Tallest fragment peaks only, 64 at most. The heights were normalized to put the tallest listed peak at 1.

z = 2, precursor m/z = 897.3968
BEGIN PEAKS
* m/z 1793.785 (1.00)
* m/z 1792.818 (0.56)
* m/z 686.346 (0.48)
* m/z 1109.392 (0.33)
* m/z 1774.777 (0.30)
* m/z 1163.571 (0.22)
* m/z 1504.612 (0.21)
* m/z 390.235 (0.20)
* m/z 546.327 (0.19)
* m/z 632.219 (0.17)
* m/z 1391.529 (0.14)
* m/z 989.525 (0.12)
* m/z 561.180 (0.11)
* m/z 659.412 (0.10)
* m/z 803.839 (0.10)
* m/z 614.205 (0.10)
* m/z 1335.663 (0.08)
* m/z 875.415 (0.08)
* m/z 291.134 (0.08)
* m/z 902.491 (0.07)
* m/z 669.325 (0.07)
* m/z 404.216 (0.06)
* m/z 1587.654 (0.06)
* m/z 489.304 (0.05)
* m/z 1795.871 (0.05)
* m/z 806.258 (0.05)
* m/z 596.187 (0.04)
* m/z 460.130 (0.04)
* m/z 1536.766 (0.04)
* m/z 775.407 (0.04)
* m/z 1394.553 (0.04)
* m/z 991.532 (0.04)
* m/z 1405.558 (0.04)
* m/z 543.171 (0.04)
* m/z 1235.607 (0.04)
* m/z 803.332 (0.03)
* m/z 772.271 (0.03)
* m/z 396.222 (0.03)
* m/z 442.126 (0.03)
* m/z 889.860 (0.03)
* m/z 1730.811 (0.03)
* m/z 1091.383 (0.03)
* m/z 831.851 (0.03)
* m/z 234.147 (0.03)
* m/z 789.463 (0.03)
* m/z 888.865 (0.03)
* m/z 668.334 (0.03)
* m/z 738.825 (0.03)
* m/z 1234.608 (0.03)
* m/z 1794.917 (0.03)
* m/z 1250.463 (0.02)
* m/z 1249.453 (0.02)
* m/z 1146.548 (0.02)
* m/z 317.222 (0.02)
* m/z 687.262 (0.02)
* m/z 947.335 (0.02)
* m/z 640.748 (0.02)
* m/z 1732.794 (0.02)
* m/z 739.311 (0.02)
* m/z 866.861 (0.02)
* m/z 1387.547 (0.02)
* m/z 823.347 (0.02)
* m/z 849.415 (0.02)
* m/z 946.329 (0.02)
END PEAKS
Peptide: GDNGDTAC(pam)SNEIGVGVSK, 0.99
Modified residues: propionamide on C8; Monoisotopic mass: 1792.7898 Da; Intensity explained: 22%; Taxon: Homo sapiens
Annotated peaks:
BEGIN PEAKS
* m/z 1793.785 (1.00) (?)
* m/z 1792.818 (0.56) (?)
* m/z 686.346 (0.48) (?)
* m/z 1109.392 (0.33) (?)
* m/z 1774.777 (0.30) (?)
* m/z 1163.571 (0.22) (y11)
* m/z 1504.612 (0.21) (?)
* m/z 390.235 (0.20) (y4)
* m/z 546.327 (0.19) (y6)
* m/z 632.219 (0.17) (?)
* m/z 1391.529 (0.14) (?)
* m/z 989.525 (0.12) (y10)
* m/z 561.180 (0.11) (?)
* m/z 659.412 (0.10) (y7)
* m/z 803.839 (0.10) (?)
* m/z 614.205 (0.10) (b7-NH3)
* m/z 1335.663 (0.08) (y13)
* m/z 875.415 (0.08) (?)
* m/z 291.134 (0.08) (?)
* m/z 902.491 (0.07) (y9)
* m/z 669.325 (0.07) (?)
* m/z 404.216 (0.06) (?)
* m/z 1587.654 (0.06) (?)
* m/z 489.304 (0.05) (y5)
* m/z 1795.871 (0.05) (?)
* m/z 806.258 (0.05) (?)
* m/z 596.187 (0.04) (?)
* m/z 460.130 (0.04) (?)
* m/z 1536.766 (0.04) (?)
* m/z 775.407 (0.04) (?)
* m/z 1394.553 (0.04) (?)
* m/z 991.532 (0.04) (?)
* m/z 1405.558 (0.04) (?)
* m/z 543.171 (0.04) (b6-NH3)
* m/z 1235.607 (0.04) (y12 M+1)
* m/z 803.332 (0.03) (?)
* m/z 772.271 (0.03) (?)
* m/z 396.222 (0.03) (?)
* m/z 442.126 (0.03) (b5-NH3)
* m/z 889.860 (0.03) (?)
* m/z 1730.811 (0.03) (?)
* m/z 1091.383 (0.03) (?)
* m/z 831.851 (0.03) (?)
* m/z 234.147 (0.03) (y2)
* m/z 789.463 (0.03) (?)
* m/z 888.865 (0.03) (?)
* m/z 668.334 (0.03) (y13²⁺)
* m/z 738.825 (0.03) (?)
* m/z 1234.608 (0.03) (y12)
* m/z 1794.917 (0.03) (?)
* m/z 1250.463 (0.02) (?)
* m/z 1249.453 (0.02) (?)
* m/z 1146.548 (0.02) (y11-NH3)
* m/z 317.222 (0.02) (?)
* m/z 687.262 (0.02) (?)
* m/z 947.335 (0.02) (?)
* m/z 640.748 (0.02) (?)
* m/z 1732.794 (0.02) (?)
* m/z 739.311 (0.02) (?)
* m/z 866.861 (0.02) (?)
* m/z 1387.547 (0.02) (b14-NH3)
* m/z 823.347 (0.02) (?)
* m/z 849.415 (0.02) (?)
* m/z 946.329 (0.02) (?)
END PEAKS

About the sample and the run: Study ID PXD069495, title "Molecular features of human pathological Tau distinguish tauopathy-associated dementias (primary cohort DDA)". organism=Homo sapiens. Experimental condition: material: cerebral cortex; clinical group: chronic traumatic encephalopathy; extract: sarkosyl-insoluble fraction. Proteolysis: trypsin. Instrument of acquisition: timsTOF Pro.